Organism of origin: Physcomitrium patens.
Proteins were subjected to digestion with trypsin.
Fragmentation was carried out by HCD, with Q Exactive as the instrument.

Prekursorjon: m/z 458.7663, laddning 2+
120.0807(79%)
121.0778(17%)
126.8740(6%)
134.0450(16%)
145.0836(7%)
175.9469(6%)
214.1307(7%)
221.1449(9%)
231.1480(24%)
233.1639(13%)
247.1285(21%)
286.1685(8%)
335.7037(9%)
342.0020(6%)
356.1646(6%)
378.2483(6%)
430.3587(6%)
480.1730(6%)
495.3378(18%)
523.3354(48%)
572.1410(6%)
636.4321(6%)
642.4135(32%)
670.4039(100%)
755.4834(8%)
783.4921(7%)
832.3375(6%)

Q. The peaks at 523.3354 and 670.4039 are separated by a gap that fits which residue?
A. It works out to 147.0685, which fits phenylalanine (F) (residue mass 147.0684).

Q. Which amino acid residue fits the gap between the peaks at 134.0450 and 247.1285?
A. The distance between the peaks is 113.0835, which fits the residue mass of leucine or isoleucine (L/I), 113.0841.

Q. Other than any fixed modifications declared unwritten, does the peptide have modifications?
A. None.

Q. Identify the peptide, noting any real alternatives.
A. GRLPVFLD
Estimated confidence: 95%

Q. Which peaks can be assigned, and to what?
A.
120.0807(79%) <F immonium>
121.0778(17%) <?>
126.8740(6%) <?>
134.0450(16%) <y1>
145.0836(7%) <?>
175.9469(6%) <?>
214.1307(7%) <b2>
221.1449(9%) <?>
231.1480(24%) <?>
233.1639(13%) <?>
247.1285(21%) <y2>
286.1685(8%) <?>
335.7037(9%) <b6 2+>
342.0020(6%) <?>
356.1646(6%) <?>
378.2483(6%) <?>
430.3587(6%) <?>
480.1730(6%) <?>
495.3378(18%) <a5>
523.3354(48%) <b5>
572.1410(6%) <?>
636.4321(6%) <?>
642.4135(32%) <a6>
670.4039(100%) <b6>
755.4834(8%) <?>
783.4921(7%) <b7>
832.3375(6%) <?>

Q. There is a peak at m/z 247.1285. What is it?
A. Ion y2 is the peak at m/z 247.1285: the last 2 residues (LD), charge 1+.